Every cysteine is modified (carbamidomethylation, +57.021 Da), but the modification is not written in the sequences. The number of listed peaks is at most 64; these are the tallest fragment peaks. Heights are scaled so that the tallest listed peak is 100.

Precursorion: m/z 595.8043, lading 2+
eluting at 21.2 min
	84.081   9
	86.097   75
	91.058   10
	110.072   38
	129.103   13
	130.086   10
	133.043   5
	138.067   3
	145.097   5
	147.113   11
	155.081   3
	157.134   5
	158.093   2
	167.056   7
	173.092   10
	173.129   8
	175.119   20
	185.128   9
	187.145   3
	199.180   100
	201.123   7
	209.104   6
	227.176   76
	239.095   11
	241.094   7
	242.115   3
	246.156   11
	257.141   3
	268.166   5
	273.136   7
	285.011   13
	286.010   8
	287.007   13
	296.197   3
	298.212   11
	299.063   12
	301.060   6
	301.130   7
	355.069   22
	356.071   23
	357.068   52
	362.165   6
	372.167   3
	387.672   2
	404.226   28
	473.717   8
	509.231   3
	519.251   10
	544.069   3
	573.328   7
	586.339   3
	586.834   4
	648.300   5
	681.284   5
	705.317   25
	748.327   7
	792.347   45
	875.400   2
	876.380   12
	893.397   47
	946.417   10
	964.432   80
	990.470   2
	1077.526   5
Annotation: 86.097 (L/I immonium), 145.097 (internal AT-CO), 155.081 (internal AT-H2O), 157.134 (internal LA-CO), 158.093 (y(1)-NH3+), 173.092 (internal AT), 175.119 (y(1)+), 185.128 (internal LA), 199.180 (a(2)+), 227.176 (b(2)+), 246.156 (y(2)+), 298.212 (b(3)+), 387.672 (y(8)-H2O++), 404.226 (y(4)+), 473.717 (y(10)-H2O++), 519.251 (y(5)+), 648.300 (y(6)+), 705.317 (y(7)+), 792.347 (y(8)+), 893.397 (y(9)+), 946.417 (y(10)-H2O+), 964.432 (y(10)+), 1077.526 (y(11)+)
Assignment: LLATSGEDGTAR
Confidence: high
Modified residues: none
Calculated mass: 1189.5939 Da
Precursor mass error: +0.1 ppm
Explained intensity: 61%
Cleavages seen: 10 of 11
From protein: non-specific serine/threonine protein kinase (FRAAL4598, Q0RGZ5)
Order not shown by the fragments: G9-T10

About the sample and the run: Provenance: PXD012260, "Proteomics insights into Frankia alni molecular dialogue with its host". The biological material was derived from Frankia alni ACN14a. Sample conditions: strain: ACN14a. The enzyme used for digestion was trypsin. What were the spectra measured on? Q Exactive.